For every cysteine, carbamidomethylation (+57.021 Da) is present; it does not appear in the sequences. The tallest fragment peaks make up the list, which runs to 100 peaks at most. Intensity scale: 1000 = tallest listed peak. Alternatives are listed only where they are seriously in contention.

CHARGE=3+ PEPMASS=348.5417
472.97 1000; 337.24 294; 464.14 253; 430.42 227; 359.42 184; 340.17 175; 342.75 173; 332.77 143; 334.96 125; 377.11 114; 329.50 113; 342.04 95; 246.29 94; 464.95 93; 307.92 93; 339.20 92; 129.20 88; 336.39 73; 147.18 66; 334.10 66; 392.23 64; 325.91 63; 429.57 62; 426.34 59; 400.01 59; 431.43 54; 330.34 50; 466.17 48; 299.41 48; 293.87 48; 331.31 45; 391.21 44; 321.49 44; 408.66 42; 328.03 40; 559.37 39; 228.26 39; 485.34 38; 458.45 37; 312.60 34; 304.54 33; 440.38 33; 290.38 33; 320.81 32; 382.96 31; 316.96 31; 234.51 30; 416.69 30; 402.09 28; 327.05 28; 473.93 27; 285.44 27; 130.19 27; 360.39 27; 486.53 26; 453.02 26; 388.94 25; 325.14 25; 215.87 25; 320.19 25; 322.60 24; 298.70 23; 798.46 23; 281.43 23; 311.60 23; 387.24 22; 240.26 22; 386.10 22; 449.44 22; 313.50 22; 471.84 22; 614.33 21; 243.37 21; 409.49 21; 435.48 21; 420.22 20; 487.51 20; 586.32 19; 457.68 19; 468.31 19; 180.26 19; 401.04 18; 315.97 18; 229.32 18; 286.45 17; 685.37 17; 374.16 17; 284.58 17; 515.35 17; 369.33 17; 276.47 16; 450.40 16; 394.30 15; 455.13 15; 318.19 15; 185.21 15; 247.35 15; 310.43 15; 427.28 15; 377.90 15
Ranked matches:
1. VKEQEALVK [firm, 99%]
PTMs: none; Formula: C46H82N12O15; Bond coverage: 6 of 8; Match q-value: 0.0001; Observed mass: 1042.603 Da; Residues the ladder does not order: K2-Q4
Fragment matches:
- y1-H2O, 129.20
- y1, 147.18
- y2, 246.29
- b5^2+, 307.92
- b3-H2O, 339.20
- b3-NH3, 340.17
- p-H2O^3+, 342.75
- y3, 359.42
- y3 iso1, 360.39
- y4, 430.42
- y4 iso1, 431.43
- y8-H2O^2+, 464.14
- y8^2+, 472.97
- b4, 485.34
- y5, 559.37
- b5, 614.33

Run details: Sample source (organism): Magallana gigas. Conditions of this sample: material: gill mitochondria; extract: phosphoprotein-enriched mitochondrial proteins. The proteins were cleaved with trypsin. Fragment masses are of low resolution, good to about 0.5 m/z.